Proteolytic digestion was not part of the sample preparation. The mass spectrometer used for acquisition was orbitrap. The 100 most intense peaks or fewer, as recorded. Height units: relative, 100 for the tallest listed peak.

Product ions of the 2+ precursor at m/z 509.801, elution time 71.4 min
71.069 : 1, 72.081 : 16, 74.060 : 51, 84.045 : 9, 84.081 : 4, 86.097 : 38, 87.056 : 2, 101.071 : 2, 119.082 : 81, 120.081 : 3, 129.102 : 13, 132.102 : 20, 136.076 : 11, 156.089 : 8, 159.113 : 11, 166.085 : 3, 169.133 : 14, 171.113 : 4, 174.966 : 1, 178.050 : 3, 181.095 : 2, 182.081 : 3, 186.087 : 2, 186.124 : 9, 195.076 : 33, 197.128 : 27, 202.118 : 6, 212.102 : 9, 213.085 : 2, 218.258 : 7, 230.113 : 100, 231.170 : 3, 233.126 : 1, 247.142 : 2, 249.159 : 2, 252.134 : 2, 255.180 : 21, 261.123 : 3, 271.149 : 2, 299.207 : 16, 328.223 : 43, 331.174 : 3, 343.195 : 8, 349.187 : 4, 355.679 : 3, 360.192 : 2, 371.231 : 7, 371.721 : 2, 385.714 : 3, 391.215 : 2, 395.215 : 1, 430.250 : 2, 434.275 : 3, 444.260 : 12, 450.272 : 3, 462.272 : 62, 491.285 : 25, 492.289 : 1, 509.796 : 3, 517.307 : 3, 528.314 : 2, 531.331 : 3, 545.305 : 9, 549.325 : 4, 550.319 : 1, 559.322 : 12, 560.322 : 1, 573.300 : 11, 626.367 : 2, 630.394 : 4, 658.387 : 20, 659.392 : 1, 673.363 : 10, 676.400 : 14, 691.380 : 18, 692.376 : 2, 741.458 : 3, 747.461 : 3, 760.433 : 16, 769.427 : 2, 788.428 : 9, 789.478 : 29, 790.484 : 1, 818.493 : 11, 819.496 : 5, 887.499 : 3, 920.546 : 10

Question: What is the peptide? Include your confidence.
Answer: {"TQLGKYPVI": 0.99}

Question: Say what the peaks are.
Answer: 132.102 y1, 231.170 y2, 328.223 y3, 491.285 y4, 676.400 y6, 789.478 y7, 230.113 b2, 343.195 b3, 528.314 b5, 691.380 b6, 788.428 b7, 887.499 b8, 212.102 b2-H2O, 213.085 b2-NH3, 673.363 b6-H2O, 385.714 b7-H2O(2+), 74.060 a1, 202.118 a2, 760.433 a7, 509.796 p(2+), 169.133 int. PV-CO, 171.113 int. LG, 186.124 int. GK, 197.128 int. PV, 233.126 int. YP-CO, 261.123 int. YP, 299.207 int. LGK, 349.187 int. GKY, 360.192 int. YPV, 462.272 int. LGKY, 72.081 immonium V, 84.045 immonium Q-NH3, 84.081 immonium K-NH3, 86.097 immonium L/I, 101.071 immonium Q, 136.076 immonium Y, 492.289 y4 iso1, 790.484 y7 iso1

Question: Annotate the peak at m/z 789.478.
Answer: Ion: y7. m/z: 789.478. Corresponds to the last 7 residues (LGKYPVI), charge 1+.

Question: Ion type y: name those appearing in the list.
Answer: y1, y2, y3, y4, y6 and y7.

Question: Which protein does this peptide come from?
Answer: H(+)/Cl(-) exchange transporter 5 (CLCN5, P51795), residues 420 to 428.